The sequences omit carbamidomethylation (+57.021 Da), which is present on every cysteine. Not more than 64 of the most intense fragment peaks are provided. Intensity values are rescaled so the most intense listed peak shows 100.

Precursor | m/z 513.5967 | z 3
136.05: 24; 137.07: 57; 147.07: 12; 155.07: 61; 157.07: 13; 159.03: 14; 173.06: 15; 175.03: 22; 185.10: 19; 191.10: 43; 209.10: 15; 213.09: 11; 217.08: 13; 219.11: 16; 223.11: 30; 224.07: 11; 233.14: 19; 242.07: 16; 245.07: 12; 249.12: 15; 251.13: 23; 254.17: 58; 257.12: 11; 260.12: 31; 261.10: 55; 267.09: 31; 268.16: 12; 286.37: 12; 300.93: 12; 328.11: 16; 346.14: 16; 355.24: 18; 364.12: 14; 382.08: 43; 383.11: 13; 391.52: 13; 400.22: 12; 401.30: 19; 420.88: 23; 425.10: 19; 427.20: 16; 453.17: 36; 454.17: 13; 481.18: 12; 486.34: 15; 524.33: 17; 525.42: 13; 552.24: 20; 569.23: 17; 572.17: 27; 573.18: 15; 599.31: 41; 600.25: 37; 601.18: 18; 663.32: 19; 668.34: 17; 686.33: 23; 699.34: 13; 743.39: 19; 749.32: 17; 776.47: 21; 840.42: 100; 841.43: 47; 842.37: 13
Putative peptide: FADEHVPGSPFTVK[Label:13C(6)15N(2)], secure, 99%
Mods: a heavy SILAC label on K14
Matched intensity: 39%
Taxon: Homo sapiens
Observed mass: 1537.768 Da
Assignments:
  155.07 y(1)
  254.17 y(2)
  355.24 y(3)
  599.31 y(5)
  686.33 y(6)
  743.39 y(7)
  840.42 y(8)
  420.88 y(8)^2
  219.11 b(2)
  699.34 b(6)
  427.20 b(8)^2
  137.07 y(1)-H2O
  668.34 y(6)-H2O
  191.10 a(2)
  572.17 a(5)
  841.43 y(8) iso1

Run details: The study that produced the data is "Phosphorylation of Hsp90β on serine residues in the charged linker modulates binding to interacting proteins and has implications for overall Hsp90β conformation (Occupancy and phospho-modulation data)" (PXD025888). Taxon: Homo sapiens. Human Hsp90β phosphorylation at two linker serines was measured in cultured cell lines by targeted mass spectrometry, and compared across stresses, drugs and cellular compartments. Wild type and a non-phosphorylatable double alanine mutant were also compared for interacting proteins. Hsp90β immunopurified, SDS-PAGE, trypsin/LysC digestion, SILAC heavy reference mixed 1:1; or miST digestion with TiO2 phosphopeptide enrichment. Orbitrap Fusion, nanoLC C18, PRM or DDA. Spectra were acquired on Orbitrap Fusion. Fragment m/z values are accurate only to about 0.5.